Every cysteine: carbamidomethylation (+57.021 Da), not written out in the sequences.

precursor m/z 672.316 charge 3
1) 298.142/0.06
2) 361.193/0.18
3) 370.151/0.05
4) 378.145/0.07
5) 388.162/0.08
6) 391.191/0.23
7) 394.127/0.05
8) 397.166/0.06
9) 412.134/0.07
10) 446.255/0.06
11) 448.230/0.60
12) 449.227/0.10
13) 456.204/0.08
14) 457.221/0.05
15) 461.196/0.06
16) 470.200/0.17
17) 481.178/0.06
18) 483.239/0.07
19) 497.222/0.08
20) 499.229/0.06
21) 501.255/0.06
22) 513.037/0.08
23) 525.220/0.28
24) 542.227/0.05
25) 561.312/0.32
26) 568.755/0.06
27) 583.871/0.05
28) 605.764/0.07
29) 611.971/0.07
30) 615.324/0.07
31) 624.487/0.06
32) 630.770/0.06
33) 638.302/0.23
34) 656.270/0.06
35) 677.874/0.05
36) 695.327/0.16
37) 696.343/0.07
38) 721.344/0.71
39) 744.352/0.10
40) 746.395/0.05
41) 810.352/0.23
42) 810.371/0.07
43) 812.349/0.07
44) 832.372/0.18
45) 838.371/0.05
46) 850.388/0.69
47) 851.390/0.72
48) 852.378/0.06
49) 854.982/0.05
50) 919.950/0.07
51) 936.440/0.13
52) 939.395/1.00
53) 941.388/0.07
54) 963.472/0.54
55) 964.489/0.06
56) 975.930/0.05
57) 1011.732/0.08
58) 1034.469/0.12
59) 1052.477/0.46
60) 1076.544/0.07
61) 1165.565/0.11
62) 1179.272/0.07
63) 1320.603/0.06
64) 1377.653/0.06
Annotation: y2 361.193 | CNL internal 388.162 | b3-H2O 394.127 | b7-NH3^2+ 397.166 | b3 412.134 | y3 448.230 | b8-H2O^2+ 461.196 | b8^2+ 470.200 | b4 525.220 | y4 561.312 | b5 638.302 | b6 695.327 | y5 721.344 | b7 810.352 | y6-H2O 832.372 | y6 850.388 | y6 M+1 851.390 | b8 939.395 | y7 963.472 | b9-H2O 1034.469 | b9 1052.477 | y8 1076.544 | b10 1165.565 | y10 1320.603 | y11 1377.653
Assignment: HCNLLGDELLECLSWR
Certainty: 99%
Alternatives: n/a
Modified residues: only the fixed ones | Formula: C86H135N25O27S2 | Calculated mass: 2013.9401 Da | Cleavages seen: 12 of 15 | Order not shown by the fragments: H1-N3, W15-R16

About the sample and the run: Organism of origin: Homo sapiens. Protease for the digest: trypsin.